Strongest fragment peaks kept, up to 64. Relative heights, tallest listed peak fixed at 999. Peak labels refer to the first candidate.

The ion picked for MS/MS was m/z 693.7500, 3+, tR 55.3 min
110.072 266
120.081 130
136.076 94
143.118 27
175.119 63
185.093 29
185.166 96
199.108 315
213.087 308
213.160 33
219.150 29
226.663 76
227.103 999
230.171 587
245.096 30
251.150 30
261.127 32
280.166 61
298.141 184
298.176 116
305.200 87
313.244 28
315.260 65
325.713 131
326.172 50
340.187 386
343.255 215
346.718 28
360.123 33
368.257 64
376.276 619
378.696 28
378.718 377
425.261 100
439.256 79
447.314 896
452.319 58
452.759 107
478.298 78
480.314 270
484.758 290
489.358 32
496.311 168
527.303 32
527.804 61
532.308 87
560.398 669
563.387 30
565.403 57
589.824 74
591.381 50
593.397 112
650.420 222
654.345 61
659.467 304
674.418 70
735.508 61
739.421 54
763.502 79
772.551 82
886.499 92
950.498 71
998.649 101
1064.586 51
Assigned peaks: 376.276 = y_1, 447.314 = y_2, 560.398 = y_3, 659.467 = y_4, 772.551 = y_5, 998.649 = y_7, 343.255 = b_1, 480.314 = b_2, 593.397 = b_3, 378.718 = b_4²⁺, 484.758 = b_6²⁺, 589.824 = b_8²⁺, 654.345 = b_9²⁺, 950.498 = b_6-H2O, 315.260 = a_1, 452.319 = a_2, 565.403 = a_3, 185.093 = int PD-CO, 185.166 = int IV-CO, 199.108 = int PE-CO, 213.087 = int PD, 213.160 = int IV, 227.103 = int PE, 251.150 = int HI, 326.172 = int PDI, 340.187 = int IPE, 439.256 = int PEIV, 110.072 = immonium H, 230.171 = tag ion
Interpretation: [TMT6plex]-IHIM[Dioxidation]PDIPEIVLAK[TMT6plex] - strong
Monoisotopic mass: 2078.2215 Da
Precursor mass error: +3.2 ppm
Bonds covered: 12 of 13
Organism: Mus musculus
Residues whose order the peaks leave open: P5-D6

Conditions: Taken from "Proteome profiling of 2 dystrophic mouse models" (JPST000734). Species sampled: Mus musculus. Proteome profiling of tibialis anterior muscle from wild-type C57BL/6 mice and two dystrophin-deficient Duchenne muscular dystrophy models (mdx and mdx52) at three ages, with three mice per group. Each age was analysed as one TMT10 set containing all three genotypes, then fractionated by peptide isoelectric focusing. Conditions of this sample: strain: C57BL/6 background; material: tibialis anterior muscle; health: mixed: healthy and Duchenne muscular dystrophy models; time: 16 weeks of age; multiplexed genotypes: wild type, mdx, mdx52 (3 mice each); fraction: IEF fraction 72. Peptides were produced with trypsin as the protease. Instrument = Q Exactive; fragmentation = HCD.